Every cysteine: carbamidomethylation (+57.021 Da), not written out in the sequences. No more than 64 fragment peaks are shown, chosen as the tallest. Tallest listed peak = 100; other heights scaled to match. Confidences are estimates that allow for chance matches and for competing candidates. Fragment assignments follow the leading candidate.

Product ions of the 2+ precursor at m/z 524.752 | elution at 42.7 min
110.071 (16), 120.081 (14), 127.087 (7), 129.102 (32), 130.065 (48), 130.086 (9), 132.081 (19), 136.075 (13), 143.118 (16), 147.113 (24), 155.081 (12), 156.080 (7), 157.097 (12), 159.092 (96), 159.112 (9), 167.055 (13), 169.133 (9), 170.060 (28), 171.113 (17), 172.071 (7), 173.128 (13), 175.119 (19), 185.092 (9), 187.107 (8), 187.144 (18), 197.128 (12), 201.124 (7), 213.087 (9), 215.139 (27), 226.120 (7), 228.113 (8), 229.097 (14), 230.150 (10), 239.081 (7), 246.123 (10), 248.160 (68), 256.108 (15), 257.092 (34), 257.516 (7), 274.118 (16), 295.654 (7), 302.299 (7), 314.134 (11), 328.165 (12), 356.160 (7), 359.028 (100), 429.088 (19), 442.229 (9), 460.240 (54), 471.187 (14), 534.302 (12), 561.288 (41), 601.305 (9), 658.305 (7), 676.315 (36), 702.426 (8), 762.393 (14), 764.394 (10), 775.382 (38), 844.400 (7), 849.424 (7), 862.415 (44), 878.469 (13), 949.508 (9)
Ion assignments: y1 147.11, y2 248.16, y4 460.24, y5 561.29, y6 676.32, y7 775.38, y8 862.42, b2 274.12, y1-H2O 129.10, y1-NH3 130.09, y2-H2O 230.15, y4-H2O 442.23, y6-H2O 658.31, y8-H2O 844.40, b2-H2O 256.11, a2 246.12, internal DTP 314.13, imm. W 159.09
Sequences that fit:
1) WSVDTPDTK (99%)
Modifications: none | Molecular formula: C46H69N11O17 | Calculated mass: 1047.4873 Da | Intensity explained: 43% | Bonds covered: 7 of 8 | From protein: asparagine synthase (glutamine-hydrolyzing) (A0A0F7SJB0) | Observed mass: 1047.489 Da

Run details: The sample was sourced from Phaffia rhodozyma. Recorded for this sample: strain: CBS 6938; genotype: wild type; material: cells; time: 12 h culture; extract: K-ε-GG ubiquitin remnant peptide enrichment. Digested with trypsin. Measured on Q Exactive HF-X (HCD).